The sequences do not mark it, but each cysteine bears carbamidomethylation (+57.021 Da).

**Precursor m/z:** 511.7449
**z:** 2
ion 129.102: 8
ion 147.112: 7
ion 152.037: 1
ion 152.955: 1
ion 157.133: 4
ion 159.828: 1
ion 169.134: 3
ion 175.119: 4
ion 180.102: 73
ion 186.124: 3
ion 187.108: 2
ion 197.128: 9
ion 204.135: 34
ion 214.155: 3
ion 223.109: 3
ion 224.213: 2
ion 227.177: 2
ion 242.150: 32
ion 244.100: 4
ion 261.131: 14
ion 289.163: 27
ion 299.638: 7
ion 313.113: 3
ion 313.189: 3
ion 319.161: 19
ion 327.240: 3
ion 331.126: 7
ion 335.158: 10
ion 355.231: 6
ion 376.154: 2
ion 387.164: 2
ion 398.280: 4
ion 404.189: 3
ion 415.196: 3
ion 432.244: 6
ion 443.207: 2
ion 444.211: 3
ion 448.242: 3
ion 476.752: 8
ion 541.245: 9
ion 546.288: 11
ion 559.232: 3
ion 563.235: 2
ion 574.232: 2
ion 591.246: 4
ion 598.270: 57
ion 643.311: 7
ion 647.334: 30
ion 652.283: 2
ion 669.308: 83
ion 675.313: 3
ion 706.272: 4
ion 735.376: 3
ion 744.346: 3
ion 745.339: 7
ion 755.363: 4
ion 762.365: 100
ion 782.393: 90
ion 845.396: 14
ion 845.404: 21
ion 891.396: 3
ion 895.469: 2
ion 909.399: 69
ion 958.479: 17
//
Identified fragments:
- 762.365: y7
- 909.399: y8
- 204.135: y2
- 647.334: y6
- 845.404: y8-CH4SO
- 319.161: y3
- 261.131: b2
- 546.288: y5
- 197.128: b2-CH4SO
- 129.102: y1-H2O
- 331.126: int(N(+0.98)TN)
- 745.339: y7-NH3
- 147.112: y1
- 432.244: y4
- 591.246: b5
- 186.124: y2-H2O
- 744.346: y7-H2O
- 444.211: int(N(+0.98)TNI)
- 891.396: y8-H2O
- 313.113: int(N(+0.98)TN-H2O)
- 376.154: b3
- 187.108: y2-NH3
Suggested sequence: IM(+15.99)N(+0.98)TNIDGK (confidence 99%)
PTMs: oxidation on M2 and deamidation on N3 | Formula: C41H71N11O17S | Error: +0.2 ppm | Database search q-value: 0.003 | Order taken from the database: none

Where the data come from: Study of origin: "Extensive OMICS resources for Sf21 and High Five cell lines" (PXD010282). Species in the dataset: Spodoptera frugiperda and Trichoplusia ni. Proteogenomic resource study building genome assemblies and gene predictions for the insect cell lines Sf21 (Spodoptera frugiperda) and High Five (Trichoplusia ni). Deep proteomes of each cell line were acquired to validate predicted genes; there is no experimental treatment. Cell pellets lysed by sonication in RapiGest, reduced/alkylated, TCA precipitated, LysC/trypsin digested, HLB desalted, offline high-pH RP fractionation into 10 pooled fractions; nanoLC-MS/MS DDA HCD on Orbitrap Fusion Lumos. Conditions of this sample: strain: High Five; material: cells; extract: tryptic peptides, high pH reversed-phase prefractionated; method: MaxQuant Andromeda peak list, HCD FTMS. Digestion protease: trypsin. Where isotope peaks gave a fragment's charge, it was converted to its singly charged m/z.